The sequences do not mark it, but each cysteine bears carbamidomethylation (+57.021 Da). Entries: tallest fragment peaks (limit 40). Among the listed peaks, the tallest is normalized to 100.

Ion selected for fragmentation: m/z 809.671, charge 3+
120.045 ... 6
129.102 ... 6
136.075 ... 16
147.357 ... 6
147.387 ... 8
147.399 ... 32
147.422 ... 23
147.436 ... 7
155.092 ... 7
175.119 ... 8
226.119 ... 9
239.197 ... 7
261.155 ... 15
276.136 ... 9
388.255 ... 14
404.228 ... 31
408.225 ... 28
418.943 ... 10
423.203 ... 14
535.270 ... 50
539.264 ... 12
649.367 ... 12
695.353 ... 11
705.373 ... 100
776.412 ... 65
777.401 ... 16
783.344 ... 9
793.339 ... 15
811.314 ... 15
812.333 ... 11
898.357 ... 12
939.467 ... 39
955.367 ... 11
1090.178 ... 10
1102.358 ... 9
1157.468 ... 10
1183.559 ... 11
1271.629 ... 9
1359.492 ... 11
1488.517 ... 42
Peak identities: 175.119: y1; 404.228: y3; 535.270: y4; 705.373: y6; 776.412: y7; 939.467: y8; 1183.559: y10; 811.314: b8; 898.357: b9; 955.367: b10; 1359.492: b14; 1488.517: b15; 136.075: immonium Y
Proposed peptide: HSLN[+0.9840]GDDASGSDSDEYAGLMTQR (fairly high)
Mods: deamidation on N4 | Calculated monoisotopic mass: 2425.9928 Da | Taxon: Trichoplusia ni | Precursor neutral mass: 2425.991 Da

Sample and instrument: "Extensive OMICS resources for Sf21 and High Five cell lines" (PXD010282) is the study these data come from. The study covers Spodoptera frugiperda and Trichoplusia ni. Sample conditions: strain: High Five; material: cells; extract: tryptic peptides, high pH reversed-phase prefractionated; method: MaxQuant Andromeda peak list, HCD FTMS. The sample was digested using trypsin. Where isotope peaks gave a fragment's charge, it was converted to its singly charged m/z.